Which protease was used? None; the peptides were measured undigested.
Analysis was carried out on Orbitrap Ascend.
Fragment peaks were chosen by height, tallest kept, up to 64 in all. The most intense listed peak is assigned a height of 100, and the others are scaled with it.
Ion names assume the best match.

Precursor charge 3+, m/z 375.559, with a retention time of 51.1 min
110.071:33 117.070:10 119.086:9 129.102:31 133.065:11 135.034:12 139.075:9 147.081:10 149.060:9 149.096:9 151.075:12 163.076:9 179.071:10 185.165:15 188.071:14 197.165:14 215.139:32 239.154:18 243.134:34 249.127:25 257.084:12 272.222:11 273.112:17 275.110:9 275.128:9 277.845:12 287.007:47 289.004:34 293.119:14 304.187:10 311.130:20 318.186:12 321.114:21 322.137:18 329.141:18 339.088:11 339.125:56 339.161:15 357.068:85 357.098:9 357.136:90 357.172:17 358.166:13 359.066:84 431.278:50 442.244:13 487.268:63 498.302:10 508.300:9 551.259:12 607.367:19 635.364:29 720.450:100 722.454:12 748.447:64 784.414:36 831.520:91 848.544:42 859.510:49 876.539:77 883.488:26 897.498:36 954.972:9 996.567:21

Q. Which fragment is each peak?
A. y2 = 249.13 | y6 = 784.41 | y7 = 883.49 | y7 2+ = 442.24 | y8 = 996.57 | b7 = 876.54 | b6-NH3 = 722.45 | b7-NH3 = 859.51 | a7 = 848.54 | imm. H = 110.07

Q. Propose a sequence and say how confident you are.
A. KLVERLHMV (prob. 0.99)

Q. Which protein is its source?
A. SWI/SNF-related matrix-associated actin-dependent regulator of chromatin subfamily A member 5 (SMARCA5, O60264), residues 379 to 387.